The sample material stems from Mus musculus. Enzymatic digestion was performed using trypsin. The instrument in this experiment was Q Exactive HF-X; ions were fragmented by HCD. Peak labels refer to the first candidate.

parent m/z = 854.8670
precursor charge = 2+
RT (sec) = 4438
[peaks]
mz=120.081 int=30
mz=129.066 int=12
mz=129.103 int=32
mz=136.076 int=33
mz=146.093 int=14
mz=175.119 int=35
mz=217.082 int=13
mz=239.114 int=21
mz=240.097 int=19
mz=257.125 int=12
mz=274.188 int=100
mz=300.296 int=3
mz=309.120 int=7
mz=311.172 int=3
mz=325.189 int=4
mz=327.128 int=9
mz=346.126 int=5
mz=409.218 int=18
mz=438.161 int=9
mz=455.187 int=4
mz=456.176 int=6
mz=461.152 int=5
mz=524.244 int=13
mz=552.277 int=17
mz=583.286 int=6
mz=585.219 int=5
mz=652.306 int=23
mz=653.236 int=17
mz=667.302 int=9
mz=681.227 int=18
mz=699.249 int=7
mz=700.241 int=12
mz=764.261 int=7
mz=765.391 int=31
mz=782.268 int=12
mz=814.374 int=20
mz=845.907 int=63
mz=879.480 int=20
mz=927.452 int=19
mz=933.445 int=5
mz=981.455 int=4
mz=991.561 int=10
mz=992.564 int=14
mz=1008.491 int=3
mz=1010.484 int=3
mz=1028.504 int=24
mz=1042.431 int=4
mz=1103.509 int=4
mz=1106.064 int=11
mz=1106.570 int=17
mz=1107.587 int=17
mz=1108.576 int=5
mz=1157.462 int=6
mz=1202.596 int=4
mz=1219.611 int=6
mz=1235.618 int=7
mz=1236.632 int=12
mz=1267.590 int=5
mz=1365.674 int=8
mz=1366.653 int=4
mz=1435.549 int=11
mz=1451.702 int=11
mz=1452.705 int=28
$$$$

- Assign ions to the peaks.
  175.119 is y1; 274.188 is y2; 552.277 is y4; 667.302 is y5; 814.374 is y6; 927.452 is y7; 1028.504 is y8; 583.286 is y9 2+; 681.227 is b6; 1042.431 is b9; 1157.462 is b10; 1435.549 is b12; 764.261 is b7-H2O; 653.236 is a6; 120.081 is imm. F; 136.076 is imm. Y

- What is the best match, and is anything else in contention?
  [Gln->pyro-Glu]-QMEDGHTLFDYDVR
Assignment confidence: very strong
Other possibilities: none
Looks chimeric with: QQSEEDLLLQDFSR, 2+, precursor 854.41. Ions: 257.125 is b2; 409.218 is y3; 524.244 is y4; 652.306 is y5; 765.391 is y6; 991.561 is y8; 1451.702 is y12